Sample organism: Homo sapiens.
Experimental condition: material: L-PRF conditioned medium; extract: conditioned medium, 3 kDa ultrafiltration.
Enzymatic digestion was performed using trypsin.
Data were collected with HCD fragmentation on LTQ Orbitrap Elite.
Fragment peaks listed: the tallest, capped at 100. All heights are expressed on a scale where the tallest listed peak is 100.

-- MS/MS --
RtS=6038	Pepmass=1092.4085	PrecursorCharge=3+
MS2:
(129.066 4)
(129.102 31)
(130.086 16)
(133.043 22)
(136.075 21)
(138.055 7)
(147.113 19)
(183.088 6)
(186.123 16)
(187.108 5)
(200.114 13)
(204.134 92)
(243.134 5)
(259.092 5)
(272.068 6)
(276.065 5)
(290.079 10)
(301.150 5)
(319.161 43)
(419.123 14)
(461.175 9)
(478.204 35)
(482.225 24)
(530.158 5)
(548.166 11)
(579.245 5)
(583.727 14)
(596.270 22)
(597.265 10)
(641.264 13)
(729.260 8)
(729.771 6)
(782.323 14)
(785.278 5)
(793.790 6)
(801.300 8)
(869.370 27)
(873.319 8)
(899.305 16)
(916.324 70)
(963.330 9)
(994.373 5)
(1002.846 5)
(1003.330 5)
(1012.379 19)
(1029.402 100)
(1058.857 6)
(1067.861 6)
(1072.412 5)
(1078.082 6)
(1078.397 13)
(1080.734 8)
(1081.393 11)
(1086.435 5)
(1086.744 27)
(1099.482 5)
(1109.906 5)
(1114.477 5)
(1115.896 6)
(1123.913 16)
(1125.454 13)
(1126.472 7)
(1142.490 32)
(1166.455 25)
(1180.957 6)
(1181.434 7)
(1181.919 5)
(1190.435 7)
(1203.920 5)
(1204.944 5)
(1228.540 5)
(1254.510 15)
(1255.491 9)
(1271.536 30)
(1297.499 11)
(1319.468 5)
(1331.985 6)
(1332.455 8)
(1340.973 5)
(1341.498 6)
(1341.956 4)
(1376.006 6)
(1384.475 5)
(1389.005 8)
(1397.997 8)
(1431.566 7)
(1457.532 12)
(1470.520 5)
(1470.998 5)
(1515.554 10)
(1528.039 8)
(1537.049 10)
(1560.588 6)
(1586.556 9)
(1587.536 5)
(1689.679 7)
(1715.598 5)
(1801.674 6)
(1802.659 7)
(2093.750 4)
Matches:
1) (carb)-RYDYC(cam)DILEC(cam)EEEC(cam)MHC(cam)SGENYDGK (0.90)
PTMs: carbamylation on the N-terminus, carbamidomethylation on C5, carbamidomethylation on C10, carbamidomethylation on C14 and carbamidomethylation on C17 | Monoisotopic mass: 3274.2042 Da | Mass error: -0.2 ppm | Backbone bonds with an ion: 22 of 24 | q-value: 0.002 | Order not fixed by the main ion series: Y2-D3, G19-E20
Fragment annotation: b7 1029.402; y2 204.134; b6 916.324; y3 319.161; b3 478.204; b8 1142.490; y1-H2O 129.102; b9 1271.536; y8 869.370; p-NH3+++ 1086.744; y10 1166.455; y4 482.225; y5 596.270; imm C(cam) 133.043; imm Y 136.075; b7-NH3 1012.379; y1 147.113; y2-H2O 186.123; b6-NH3 899.305; b16++ 1123.913; y1-NH3 130.086; b9-NH3 1254.510; y7 782.323; int. EC(cam)E 419.123; y10++ 583.727; b1 200.114; b8-NH3 1125.454; b4 641.264; y12 1457.532; y11 1297.499; int. EC(cam)EE 548.166; int. EC(cam) 290.079; b3-NH3 461.175; y13 1586.556; b5 801.300; y12++ 729.260; b21-NH3++ 1389.005; b23-NH3++ 1528.039; b12 1689.679; b10 1431.566; b11 1560.588; b13-NH3 1801.674; int. EC(cam)-H2O 272.068; y17-NH3++ 1058.857; b20-NH3++ 1331.985; y13++ 793.790; int. LE 243.134; int. EE 259.092; y16++ 1002.846; y14 1715.598; y3-H2O 301.150; b17++ 1203.920; y13-NH3++ 785.278; b22-NH3++ 1470.520; int. C(cam)D 276.065; y5-NH3 579.245; y2-NH3 187.108